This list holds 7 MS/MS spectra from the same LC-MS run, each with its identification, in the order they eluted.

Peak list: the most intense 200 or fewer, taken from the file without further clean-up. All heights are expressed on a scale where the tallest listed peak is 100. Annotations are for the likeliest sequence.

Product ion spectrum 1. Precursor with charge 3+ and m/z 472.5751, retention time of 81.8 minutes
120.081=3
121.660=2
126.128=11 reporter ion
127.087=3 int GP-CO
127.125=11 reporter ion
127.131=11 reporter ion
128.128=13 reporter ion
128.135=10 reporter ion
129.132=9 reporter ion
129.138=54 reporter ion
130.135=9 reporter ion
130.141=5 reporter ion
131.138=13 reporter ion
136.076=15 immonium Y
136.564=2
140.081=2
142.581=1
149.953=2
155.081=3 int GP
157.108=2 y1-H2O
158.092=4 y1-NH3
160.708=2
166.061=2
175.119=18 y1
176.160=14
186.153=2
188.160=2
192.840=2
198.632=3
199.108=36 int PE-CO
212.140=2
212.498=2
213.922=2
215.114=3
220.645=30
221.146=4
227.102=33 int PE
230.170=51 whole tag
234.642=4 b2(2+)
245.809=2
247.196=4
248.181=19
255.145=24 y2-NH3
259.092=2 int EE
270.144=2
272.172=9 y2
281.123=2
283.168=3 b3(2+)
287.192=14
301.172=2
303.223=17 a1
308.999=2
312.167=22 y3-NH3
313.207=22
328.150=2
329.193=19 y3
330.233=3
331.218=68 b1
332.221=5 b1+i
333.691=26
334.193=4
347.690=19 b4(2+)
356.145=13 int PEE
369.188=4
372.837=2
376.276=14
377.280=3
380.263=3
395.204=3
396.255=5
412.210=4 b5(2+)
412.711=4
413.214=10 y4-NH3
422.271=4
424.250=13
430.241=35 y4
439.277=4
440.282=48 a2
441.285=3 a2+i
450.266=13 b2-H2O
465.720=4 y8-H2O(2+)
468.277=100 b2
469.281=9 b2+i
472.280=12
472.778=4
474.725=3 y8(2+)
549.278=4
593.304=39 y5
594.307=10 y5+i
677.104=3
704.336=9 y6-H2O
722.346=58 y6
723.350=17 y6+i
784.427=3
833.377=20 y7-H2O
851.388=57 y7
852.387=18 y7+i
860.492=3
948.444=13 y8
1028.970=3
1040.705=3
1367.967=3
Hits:
#1 [TMT6plex]-THPEEYTGPR, 0.99
PTMs: a TMT 6/10/11-plex tag on the N-terminus
Chemical formula: C59[13C]4H95N16[15N]O20
Protein: Protein disulfide-isomerase A2 (PDIA2, Q13087)
Residues whose order the peaks leave open: none

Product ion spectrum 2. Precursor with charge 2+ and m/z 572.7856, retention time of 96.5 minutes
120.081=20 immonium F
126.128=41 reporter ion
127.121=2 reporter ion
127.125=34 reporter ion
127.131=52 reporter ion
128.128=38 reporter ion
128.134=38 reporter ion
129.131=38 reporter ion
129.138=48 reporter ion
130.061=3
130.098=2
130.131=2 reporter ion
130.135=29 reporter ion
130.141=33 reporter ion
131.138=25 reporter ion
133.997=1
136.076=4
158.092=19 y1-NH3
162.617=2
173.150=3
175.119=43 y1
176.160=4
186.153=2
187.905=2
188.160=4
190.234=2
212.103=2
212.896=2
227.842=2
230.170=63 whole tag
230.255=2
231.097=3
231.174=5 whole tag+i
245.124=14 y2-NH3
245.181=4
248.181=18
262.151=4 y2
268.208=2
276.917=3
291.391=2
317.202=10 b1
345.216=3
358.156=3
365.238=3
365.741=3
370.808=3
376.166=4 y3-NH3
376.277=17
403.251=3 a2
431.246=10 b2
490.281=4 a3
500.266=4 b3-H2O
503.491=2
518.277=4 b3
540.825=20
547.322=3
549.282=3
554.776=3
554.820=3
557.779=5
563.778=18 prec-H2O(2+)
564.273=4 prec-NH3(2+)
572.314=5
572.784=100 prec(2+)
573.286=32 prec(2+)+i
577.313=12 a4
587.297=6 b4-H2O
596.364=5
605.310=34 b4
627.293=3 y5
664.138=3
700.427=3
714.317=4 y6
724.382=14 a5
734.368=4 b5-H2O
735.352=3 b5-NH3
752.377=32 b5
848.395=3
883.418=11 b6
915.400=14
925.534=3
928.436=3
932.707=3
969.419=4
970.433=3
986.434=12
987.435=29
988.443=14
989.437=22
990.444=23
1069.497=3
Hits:
#1 [TMT6plex]-SNSSFMSR, 0.99
PTMs: a TMT 6/10/11-plex tag on the N-terminus
Chemical formula: C44[13C]4H78N13[15N]O16S
Protein: Extended synaptotagmin-1 (ESYT1, Q9BSJ8)
Residues whose order the peaks leave open: none

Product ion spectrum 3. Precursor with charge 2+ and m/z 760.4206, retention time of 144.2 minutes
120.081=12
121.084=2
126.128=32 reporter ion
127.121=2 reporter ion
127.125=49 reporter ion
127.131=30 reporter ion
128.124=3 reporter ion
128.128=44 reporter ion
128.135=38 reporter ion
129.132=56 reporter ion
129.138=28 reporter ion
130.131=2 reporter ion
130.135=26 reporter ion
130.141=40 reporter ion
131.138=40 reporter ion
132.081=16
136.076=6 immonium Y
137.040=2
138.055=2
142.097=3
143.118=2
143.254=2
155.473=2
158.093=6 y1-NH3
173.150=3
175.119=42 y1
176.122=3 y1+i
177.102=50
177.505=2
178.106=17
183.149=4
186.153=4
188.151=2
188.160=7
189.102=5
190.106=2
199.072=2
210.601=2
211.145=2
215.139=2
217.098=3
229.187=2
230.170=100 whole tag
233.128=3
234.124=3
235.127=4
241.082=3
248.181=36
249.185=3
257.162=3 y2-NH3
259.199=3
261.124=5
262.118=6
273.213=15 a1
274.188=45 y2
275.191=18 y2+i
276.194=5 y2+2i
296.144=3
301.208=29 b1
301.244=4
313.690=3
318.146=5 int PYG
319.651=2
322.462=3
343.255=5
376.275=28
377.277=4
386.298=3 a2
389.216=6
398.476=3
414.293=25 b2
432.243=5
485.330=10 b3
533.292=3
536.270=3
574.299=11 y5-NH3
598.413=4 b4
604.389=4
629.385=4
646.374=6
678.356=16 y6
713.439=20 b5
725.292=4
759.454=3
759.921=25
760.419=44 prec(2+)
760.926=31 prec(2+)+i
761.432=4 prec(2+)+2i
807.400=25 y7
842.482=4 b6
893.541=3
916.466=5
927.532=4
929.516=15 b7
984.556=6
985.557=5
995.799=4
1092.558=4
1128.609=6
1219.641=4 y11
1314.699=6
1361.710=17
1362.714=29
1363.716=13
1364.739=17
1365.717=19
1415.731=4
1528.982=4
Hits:
#1 [TMT6plex]-ALALDESPYGVR, 0.99
PTMs: a TMT 6/10/11-plex tag on the N-terminus
Chemical formula: C65[13C]4H111N16[15N]O21
Protein: L-fucose dehydrogenase (HSD17B14, Q9BPX1)
Residues whose order the peaks leave open: P8-G10

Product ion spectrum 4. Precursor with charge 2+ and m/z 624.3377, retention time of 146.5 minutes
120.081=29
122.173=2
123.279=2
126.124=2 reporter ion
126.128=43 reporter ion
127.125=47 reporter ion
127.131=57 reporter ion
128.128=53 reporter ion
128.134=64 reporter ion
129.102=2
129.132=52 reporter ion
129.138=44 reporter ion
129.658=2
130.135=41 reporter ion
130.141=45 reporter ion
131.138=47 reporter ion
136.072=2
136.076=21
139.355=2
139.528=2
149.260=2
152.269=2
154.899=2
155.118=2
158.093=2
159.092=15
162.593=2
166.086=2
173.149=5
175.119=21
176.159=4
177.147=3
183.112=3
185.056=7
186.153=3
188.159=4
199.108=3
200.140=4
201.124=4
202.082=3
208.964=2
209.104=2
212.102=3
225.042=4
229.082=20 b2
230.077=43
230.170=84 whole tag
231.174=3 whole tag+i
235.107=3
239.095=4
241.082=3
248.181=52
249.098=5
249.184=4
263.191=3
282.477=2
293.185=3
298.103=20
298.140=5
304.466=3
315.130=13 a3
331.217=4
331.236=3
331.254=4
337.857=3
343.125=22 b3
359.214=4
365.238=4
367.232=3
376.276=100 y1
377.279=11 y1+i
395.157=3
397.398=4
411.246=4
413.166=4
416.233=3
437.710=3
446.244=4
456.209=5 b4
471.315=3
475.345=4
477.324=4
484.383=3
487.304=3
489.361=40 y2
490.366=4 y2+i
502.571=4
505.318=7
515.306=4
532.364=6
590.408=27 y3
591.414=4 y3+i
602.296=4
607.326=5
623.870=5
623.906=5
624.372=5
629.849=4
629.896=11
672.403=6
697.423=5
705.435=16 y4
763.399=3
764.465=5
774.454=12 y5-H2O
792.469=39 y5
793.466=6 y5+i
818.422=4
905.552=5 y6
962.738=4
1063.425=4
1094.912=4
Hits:
#1 [Acetyl]-ADNLSDTLK[TMT6plex], 0.99
PTMs: acetylation on the N-terminus and a TMT 6/10/11-plex tag on K9
Chemical formula: C50[13C]4H91N12[15N]O20
Residues whose order the peaks leave open: A1-D2

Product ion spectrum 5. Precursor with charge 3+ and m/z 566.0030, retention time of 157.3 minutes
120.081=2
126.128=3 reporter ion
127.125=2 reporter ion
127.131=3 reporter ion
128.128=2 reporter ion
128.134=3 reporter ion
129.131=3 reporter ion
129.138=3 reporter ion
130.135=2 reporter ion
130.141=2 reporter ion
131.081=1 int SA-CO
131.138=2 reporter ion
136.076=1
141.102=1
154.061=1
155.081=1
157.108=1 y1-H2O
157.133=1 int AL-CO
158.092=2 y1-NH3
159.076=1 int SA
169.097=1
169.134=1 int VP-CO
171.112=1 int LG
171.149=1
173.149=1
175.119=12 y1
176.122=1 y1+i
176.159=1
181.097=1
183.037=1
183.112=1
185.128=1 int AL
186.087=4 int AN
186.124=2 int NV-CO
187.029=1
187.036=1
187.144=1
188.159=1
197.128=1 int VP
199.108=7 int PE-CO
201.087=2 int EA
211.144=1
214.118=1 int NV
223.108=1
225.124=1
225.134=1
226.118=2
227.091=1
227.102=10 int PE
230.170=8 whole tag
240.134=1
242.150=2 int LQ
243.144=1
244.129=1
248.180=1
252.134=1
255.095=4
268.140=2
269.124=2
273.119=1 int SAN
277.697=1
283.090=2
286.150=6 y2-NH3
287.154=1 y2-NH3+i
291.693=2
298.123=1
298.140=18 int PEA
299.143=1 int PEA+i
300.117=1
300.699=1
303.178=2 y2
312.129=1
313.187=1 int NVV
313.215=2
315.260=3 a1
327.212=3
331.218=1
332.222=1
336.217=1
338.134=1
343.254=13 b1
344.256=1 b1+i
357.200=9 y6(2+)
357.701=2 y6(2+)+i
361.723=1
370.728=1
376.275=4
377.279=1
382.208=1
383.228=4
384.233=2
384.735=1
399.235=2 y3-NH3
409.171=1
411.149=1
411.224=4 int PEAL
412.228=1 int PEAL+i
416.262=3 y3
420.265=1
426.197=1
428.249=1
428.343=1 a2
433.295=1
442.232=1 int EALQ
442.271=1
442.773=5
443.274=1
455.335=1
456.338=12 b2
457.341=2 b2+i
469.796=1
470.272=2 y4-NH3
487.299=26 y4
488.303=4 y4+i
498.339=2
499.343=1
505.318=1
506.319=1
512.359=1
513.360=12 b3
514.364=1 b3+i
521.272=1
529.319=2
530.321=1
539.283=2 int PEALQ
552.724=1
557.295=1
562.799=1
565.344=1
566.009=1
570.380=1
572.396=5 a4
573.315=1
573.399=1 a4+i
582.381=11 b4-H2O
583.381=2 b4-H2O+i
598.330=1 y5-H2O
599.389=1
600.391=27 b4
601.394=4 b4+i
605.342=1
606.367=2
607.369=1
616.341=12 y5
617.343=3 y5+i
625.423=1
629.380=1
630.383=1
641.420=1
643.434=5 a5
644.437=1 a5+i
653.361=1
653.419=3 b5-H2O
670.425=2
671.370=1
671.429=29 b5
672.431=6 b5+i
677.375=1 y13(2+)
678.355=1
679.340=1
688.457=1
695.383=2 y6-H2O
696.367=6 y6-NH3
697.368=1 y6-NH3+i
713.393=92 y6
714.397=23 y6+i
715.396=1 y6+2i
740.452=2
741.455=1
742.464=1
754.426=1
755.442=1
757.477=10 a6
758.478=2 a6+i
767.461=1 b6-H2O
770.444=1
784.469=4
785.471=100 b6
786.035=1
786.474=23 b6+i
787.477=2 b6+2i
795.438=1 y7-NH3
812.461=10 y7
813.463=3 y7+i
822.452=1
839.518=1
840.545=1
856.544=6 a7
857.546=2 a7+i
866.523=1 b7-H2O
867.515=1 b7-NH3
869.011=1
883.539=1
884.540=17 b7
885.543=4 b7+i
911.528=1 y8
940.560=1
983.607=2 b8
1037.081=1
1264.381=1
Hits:
#1 [TMT6plex]-LLGSANVVPEALQR, 0.99
PTMs: a TMT 6/10/11-plex tag on the N-terminus
Chemical formula: C72[13C]4H131N20[15N]O22
Protein: [F-actin]-monooxygenase MICAL1 (MICAL1, Q8TDZ2)
Residues whose order the peaks leave open: none

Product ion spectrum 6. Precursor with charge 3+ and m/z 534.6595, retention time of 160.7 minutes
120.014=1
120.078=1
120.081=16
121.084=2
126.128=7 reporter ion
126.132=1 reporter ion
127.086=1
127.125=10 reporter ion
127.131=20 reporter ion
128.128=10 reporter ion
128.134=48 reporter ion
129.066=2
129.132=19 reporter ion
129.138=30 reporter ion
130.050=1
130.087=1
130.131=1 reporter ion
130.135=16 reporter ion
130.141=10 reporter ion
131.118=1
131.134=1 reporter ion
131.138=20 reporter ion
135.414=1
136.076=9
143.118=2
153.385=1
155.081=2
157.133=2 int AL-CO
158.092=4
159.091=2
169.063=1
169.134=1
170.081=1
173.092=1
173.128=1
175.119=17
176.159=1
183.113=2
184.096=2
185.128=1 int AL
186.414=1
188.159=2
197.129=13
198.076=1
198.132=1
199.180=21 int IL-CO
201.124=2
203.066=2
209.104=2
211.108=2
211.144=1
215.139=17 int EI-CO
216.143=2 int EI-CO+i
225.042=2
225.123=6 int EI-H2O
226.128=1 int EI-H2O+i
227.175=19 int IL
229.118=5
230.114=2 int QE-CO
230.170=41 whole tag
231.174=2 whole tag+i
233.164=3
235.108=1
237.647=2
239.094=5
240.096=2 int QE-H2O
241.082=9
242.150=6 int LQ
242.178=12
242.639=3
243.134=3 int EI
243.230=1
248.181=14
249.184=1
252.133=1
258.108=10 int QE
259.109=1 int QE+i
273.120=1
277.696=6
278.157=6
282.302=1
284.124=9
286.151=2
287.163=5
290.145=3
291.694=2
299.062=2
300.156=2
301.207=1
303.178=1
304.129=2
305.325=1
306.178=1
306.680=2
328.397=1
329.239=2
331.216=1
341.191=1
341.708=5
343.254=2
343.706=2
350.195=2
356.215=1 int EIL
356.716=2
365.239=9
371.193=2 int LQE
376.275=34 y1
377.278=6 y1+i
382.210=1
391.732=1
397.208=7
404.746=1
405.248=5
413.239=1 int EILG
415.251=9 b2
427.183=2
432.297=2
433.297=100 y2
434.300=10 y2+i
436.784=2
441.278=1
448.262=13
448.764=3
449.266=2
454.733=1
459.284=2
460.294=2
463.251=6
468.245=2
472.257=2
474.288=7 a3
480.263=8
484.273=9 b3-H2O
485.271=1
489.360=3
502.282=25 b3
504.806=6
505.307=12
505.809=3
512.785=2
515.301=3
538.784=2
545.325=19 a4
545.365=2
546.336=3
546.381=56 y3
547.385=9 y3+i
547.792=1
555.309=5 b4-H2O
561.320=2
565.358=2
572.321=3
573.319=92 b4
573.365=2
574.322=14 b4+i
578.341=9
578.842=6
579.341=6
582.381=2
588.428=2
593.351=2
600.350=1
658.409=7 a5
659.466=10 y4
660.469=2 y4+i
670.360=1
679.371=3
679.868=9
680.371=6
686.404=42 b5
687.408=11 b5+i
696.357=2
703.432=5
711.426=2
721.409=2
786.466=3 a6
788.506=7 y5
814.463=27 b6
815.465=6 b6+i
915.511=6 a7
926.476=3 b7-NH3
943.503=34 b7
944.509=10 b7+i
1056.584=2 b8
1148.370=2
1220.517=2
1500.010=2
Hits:
#1 [TMT6plex]-GQSALQEILGK[TMT6plex], 0.99
PTMs: a TMT 6/10/11-plex tag on the N-terminus and a TMT 6/10/11-plex tag on K11
Chemical formula: C65[13C]8H126N16[15N]2O21
Protein: Ras GTPase-activating-like protein IQGAP3 (IQGAP3, Q86VI3)
Residues whose order the peaks leave open: G1-Q2

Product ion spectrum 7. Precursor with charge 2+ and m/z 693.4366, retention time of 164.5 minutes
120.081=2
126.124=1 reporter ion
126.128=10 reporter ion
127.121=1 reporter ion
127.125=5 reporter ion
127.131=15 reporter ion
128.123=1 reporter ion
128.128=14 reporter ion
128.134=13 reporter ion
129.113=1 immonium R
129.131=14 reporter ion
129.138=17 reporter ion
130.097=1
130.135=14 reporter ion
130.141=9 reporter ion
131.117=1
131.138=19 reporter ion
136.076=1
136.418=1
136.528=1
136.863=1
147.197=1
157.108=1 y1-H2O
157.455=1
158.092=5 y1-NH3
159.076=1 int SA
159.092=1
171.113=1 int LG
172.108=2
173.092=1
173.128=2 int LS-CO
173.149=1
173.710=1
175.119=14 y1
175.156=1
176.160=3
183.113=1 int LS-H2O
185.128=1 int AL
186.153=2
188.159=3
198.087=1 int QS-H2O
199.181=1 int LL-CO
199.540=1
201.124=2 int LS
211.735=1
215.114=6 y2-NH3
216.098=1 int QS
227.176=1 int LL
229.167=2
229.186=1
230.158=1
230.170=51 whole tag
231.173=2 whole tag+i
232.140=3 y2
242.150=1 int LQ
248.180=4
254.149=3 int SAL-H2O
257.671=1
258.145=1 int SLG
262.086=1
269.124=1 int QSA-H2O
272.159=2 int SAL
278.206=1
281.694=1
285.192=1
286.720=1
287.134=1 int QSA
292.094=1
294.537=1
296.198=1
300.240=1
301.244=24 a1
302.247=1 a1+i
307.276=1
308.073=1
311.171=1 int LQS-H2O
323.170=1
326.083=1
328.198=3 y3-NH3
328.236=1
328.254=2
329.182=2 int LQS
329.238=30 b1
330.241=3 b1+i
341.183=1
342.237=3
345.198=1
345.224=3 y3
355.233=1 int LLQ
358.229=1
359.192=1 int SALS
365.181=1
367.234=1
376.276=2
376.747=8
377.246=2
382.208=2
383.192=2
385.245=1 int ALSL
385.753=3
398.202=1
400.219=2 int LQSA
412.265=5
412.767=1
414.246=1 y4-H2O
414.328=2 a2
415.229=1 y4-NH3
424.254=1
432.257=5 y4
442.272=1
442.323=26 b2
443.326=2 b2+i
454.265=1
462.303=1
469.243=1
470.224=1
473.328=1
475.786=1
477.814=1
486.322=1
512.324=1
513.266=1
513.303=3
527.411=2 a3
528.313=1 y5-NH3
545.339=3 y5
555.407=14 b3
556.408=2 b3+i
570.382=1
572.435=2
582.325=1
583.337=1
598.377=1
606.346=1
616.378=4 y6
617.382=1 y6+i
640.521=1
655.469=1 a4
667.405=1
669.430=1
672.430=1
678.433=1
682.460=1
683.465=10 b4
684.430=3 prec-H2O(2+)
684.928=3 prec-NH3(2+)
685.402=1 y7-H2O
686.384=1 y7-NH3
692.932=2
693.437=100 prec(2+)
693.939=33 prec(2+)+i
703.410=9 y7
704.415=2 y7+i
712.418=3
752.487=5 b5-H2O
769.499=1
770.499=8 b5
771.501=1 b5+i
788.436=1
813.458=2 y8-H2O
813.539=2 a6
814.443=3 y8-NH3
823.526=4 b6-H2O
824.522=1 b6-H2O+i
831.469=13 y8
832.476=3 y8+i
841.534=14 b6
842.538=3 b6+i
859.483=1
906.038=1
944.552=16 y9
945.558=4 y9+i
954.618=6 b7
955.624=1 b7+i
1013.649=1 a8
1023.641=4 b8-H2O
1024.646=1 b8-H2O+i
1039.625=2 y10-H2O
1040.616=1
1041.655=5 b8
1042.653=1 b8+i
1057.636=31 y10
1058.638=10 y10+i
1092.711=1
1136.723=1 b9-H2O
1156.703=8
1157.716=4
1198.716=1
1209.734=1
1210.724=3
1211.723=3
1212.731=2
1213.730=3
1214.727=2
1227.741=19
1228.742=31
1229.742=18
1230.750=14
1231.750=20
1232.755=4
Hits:
#1 [TMT6plex]-VLLQSALSLGR, 0.99
PTMs: a TMT 6/10/11-plex tag on the N-terminus
Chemical formula: C59[13C]4H113N16[15N]O17
Protein: RUN and FYVE domain-containing protein 1 (RUFY1, Q96T51)
Residues whose order the peaks leave open: none

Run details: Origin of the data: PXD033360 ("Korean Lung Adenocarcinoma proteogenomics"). The sample was obtained from Homo sapiens. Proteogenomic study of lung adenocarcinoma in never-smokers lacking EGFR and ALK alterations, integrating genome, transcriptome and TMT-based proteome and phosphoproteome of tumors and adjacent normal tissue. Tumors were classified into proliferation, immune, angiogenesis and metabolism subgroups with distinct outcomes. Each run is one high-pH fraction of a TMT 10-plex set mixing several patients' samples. Proteins were digested with trypsin. Instrument: Q Exactive; fragmentation: HCD.